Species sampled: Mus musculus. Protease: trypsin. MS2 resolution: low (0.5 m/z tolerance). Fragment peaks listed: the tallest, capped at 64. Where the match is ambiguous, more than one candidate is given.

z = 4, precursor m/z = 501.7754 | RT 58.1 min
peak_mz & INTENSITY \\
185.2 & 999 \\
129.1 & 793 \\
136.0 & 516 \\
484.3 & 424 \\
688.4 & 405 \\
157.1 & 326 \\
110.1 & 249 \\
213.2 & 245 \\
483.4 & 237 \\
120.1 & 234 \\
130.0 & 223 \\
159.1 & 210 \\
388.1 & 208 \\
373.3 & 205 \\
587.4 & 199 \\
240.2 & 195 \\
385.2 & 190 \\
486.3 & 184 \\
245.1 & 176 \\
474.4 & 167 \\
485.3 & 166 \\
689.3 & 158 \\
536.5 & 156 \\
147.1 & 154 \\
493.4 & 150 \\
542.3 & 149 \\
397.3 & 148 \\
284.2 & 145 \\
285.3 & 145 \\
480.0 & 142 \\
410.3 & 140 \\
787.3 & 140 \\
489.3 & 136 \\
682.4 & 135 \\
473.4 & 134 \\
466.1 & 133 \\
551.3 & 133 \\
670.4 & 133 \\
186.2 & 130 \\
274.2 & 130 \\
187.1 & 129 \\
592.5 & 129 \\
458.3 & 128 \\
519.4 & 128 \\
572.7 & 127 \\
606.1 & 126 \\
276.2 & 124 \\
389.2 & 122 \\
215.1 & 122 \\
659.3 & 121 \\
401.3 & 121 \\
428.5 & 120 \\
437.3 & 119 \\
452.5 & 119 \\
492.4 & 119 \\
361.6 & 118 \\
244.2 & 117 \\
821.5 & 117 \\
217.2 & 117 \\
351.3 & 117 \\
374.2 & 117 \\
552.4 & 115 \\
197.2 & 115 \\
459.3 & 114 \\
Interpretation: VIPSPFKYADVVTTTTHK [0.99]
PTMs: none
Elemental formula: C93H146N22O27
Theoretical neutral mass: 2003.0728 Da
Protein match: Serine hydroxymethyltransferase, mitochondrial (Shmt2, Q9CZN7)
Protein's organism: Mus musculus
Assigned peaks: 185.2 -> a2 | 129.1 -> y1-H2O | 136.0 -> Imm-Y | 688.4 -> y6 | 110.1 -> Imm-H | 213.2 -> b2 | 120.1 -> Imm-F | 587.4 -> y5 | 385.2 -> y3 | 486.3 -> y4 | 689.3 -> y6 M+1 | 147.1 -> y1 | 397.3 -> b4 | 284.2 -> y2 | 787.3 -> y7 | 682.4 -> y12++